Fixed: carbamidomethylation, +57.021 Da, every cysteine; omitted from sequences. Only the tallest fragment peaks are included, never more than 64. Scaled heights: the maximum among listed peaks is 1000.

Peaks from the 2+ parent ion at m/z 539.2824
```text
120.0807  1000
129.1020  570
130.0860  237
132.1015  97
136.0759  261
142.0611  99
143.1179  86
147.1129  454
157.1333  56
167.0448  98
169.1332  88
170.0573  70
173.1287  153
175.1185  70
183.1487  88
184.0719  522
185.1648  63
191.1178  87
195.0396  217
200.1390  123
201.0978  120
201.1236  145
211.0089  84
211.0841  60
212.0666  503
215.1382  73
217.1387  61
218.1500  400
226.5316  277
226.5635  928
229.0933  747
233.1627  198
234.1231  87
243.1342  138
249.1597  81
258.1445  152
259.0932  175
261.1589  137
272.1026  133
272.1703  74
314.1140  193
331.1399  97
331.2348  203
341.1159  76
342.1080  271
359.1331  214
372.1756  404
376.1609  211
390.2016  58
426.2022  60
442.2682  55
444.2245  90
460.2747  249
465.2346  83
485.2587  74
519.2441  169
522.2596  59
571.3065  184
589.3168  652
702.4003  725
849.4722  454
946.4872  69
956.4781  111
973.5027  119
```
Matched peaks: y1 147.1129 | y2 218.1500 | y3 331.2348 | y4 460.2747 | y5 589.3168 | y6 702.4003 | y7 849.4722 | b2 229.0933 | b3 376.1609 | y1-H2O 129.1020 | y1-NH3 130.0860 | y2-H2O 200.1390 | y2-NH3 201.1236 | y4-H2O 442.2682 | y5-H2O 571.3065 | y8-NH3 946.4872 | b2-H2O 211.0841 | b2-NH3 212.0666 | b3-NH3 359.1331 | a2 201.0978 | internal LE-CO 215.1382 | internal FL-CO 233.1627 | internal LE 243.1342 | internal EE 259.0932 | internal FL 261.1589 | internal LEE 372.1756 | internal FLE 390.2016 | internal LEEI 485.2587 | internal FLEE 519.2441 | immonium F 120.0807
Best candidate: NNFLEEIAK
Conf.: secure
Competing matches: none
Modifications: none
Calculated mass: 1076.5502 Da
Backbone bonds with an ion: 7 of 8
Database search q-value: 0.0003
Peptide ends: one end was not made by the enzyme
Order not shown by the fragments: none

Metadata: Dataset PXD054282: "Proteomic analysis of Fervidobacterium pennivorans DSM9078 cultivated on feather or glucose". This one is from Fervidobacterium pennivorans DSM 9078. The sample: strain: DSM 9078; genome: CP003260. The sample was digested using trypsin. Spectra from Orbitrap Exploris 480.